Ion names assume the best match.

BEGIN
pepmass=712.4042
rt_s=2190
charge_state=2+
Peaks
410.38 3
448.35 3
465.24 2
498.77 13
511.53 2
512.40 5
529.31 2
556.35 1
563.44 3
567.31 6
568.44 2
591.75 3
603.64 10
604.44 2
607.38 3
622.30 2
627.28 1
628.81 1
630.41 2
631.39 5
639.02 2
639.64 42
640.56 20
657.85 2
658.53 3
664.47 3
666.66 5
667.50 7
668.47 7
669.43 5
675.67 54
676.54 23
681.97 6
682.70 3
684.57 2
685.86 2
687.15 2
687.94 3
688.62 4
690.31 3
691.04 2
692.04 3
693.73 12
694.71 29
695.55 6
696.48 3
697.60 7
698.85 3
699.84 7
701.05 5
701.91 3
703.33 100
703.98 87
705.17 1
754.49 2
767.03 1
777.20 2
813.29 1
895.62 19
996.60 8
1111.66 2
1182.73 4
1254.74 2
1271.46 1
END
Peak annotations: 465.24 -> y5; 895.62 -> y9; 996.60 -> y10 +T; 498.77 -> y10++; 1111.66 -> y11 +D; 1182.73 -> y12 +A; 529.31 -> b5; 639.64 -> y13-H2O++; 410.38 -> b4-H2O; 512.40 -> b5-NH3; 703.33 -> p-H2O++
Call: QIADTPPHVAAGLK(+6)
Posterior probability: 99%
Formula: C57[13C]6H104N18O19
Explained intensity: 35%
Bonds covered: 5 of 13
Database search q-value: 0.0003
Protein match: Splicing factor 45 (Rbm17, Q8JZX4)
Position in protein: 67-80
Taxon: Mus musculus

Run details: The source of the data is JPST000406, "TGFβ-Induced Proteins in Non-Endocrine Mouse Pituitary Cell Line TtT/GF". The analysed material came from Mus musculus. Peptides were produced with trypsin as the protease. Note that the instrument was LTQ Orbitrap. Low-resolution MS/MS; allow 0.5 m/z on fragment masses.